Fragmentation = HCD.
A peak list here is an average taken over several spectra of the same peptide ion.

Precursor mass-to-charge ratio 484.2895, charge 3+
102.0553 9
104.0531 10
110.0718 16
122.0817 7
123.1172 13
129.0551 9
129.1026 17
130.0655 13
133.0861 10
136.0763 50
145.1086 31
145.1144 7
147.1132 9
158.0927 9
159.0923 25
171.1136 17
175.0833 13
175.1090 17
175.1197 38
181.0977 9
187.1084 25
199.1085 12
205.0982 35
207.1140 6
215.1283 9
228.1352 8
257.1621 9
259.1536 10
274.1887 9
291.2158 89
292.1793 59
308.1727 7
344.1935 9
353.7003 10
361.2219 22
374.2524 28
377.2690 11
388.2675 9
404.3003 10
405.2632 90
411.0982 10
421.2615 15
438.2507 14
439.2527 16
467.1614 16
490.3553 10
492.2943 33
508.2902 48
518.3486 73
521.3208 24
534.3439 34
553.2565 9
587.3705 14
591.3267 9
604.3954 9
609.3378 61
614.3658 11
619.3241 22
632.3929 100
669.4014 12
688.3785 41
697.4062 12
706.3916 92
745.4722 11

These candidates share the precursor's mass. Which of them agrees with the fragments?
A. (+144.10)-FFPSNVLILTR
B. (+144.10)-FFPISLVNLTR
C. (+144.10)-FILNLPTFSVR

C.

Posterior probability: 0.99
Identified fragments: 145.1086 = cleaved tag, 158.0927 = y1-NH3+, 171.1136 = internal-PT-CO, 175.1197 = y1+, 181.0977 = internal-PT-H2O, 187.1084 = internal-SV, 199.1085 = internal-PT, 228.1352 = internal-LN, 257.1621 = y2-NH3+, 274.1887 = y2+, 292.1793 = b1+, 344.1935 = y3-NH3+, 353.7003 = y6++, 361.2219 = y3+, 377.2690 = a2+, 405.2632 = b2+, 490.3553 = a3+, 508.2902 = y4+, 518.3486 = b3+, 591.3267 = y5-H2O+, 604.3954 = a4+, 609.3378 = y5+, 632.3929 = b4+, 688.3785 = y6-H2O+, 706.3916 = y6+, 745.4722 = b5+